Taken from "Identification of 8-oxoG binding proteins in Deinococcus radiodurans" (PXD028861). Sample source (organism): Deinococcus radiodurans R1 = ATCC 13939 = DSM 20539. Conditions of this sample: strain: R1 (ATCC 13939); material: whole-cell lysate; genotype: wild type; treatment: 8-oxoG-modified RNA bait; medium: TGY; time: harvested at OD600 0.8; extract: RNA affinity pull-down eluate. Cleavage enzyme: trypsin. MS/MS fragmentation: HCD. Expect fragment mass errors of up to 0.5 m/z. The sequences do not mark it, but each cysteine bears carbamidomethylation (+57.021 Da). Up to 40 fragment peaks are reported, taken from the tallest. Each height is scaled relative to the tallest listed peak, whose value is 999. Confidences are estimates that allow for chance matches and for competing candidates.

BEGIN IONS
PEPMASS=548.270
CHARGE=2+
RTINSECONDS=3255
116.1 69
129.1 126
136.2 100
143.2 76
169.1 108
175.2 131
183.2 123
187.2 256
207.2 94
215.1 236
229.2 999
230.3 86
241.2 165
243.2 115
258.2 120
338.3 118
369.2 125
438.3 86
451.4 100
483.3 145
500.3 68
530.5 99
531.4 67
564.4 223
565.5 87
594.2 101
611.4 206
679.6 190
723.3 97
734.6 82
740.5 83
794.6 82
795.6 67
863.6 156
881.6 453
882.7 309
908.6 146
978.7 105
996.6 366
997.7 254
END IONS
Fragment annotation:
mz,ion
136.2,Imm-Y
175.2,y1
187.2,a2
215.1,b2
338.3,y2
451.4,y3
564.4,y4
565.5,y4 iso1
679.6,y5
740.5,b7-H2O
794.6,y6
863.6,y7-H2O
881.6,y7
882.7,y7 iso1
996.6,y8
997.7,y8 iso1
Peptide call: VDSDDLIYR
Assignment confidence: 0.99
Could also be: none found
Formula: C47H74N12O18
Calculated monoisotopic mass: 1094.5244 Da
Share of listed intensity explained: 47%
Bonds covered: 8 of 8
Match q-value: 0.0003
Precursor neutral mass: 1094.525 Da